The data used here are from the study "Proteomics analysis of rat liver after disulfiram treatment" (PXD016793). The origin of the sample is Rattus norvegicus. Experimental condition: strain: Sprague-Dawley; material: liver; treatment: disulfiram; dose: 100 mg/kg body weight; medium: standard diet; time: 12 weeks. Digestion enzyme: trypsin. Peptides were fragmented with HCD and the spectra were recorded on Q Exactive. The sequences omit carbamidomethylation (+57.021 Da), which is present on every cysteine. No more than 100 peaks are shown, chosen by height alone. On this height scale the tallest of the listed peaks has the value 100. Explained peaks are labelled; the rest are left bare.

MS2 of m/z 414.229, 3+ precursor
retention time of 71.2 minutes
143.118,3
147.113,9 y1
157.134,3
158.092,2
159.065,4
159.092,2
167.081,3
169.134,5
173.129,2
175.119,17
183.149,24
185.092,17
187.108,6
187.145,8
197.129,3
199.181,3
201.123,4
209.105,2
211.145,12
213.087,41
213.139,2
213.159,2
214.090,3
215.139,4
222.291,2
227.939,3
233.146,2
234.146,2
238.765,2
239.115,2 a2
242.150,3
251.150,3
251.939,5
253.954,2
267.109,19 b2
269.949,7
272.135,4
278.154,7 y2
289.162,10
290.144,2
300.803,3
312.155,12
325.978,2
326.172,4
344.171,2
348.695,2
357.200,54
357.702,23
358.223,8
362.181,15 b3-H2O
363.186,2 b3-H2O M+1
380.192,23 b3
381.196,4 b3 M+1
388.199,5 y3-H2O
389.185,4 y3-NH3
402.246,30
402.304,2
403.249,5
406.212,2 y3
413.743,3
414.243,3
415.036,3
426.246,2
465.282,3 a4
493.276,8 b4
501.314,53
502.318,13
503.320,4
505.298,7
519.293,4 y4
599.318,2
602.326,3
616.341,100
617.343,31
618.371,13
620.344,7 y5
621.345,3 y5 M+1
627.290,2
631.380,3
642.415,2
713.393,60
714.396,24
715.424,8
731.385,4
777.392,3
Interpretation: HEIIQTLQMK 99%
Mods: none; Elemental formula: C54H93N15O16S; Backbone bonds with an ion: 8 of 9; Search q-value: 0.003; Protein's organism: Rattus norvegicus; Order taken from the database: H1-E2
Probable co-eluting peptide: LPDVLNR (2+), giving y1 175.119, b2 211.145, y2 289.162, b3 326.172, y3 402.246, y4 501.314, y5 616.341, y6 713.393